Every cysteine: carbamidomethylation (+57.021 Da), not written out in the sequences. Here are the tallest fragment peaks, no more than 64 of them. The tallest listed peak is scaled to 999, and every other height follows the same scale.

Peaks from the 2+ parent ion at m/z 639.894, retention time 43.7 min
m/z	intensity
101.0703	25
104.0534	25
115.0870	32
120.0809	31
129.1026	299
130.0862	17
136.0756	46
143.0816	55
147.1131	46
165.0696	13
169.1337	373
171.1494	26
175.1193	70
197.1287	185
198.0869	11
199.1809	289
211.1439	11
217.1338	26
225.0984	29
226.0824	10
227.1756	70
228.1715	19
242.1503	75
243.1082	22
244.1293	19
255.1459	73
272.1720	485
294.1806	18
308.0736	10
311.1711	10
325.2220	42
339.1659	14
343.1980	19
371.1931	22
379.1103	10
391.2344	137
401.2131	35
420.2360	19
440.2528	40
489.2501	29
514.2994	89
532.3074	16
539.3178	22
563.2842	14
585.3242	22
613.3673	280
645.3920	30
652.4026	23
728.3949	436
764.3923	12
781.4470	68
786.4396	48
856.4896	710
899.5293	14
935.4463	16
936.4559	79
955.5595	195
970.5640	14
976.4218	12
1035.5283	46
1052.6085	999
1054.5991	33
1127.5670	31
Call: IIPVKDVLEPR - 0.80; alternatively IIPVKDVIEPR - 0.15
Assigned peaks for the leading candidate:
int. PV-CO: 169.1337
y1+: 175.1193
int. PV: 197.1287
a2+: 199.1809
int. IP: 211.1439
b2+: 227.1756
int. VK: 228.1715
int. KD: 244.1293
y2-NH3+: 255.1459
y2+: 272.1720
int. PVK: 325.2220
int. VKD: 343.1980
y3+: 401.2131
y7-NH3++: 420.2360
int. PVKD: 440.2528
y4+: 514.2994
int. PVKDV: 539.3178
y5+: 613.3673
int. PVKDVL: 652.4026
y6+: 728.3949
y7+: 856.4896
y8+: 955.5595
y9+: 1052.6085
Probably co-isolated: AAVVGDTVGDPFK (2+, m/z 638.33): b2+ 143.0816, y1+ 147.1131, b3+ 242.1503, y2+ 294.1806, y3+ 391.2344, y5+ 563.2842, y9+ 935.4463

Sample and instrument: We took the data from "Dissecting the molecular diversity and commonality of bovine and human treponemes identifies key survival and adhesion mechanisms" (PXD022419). The sample: organism: Treponema pedis; material: cell pellet. The protease used was trypsin. What were the spectra measured on? Q Exactive.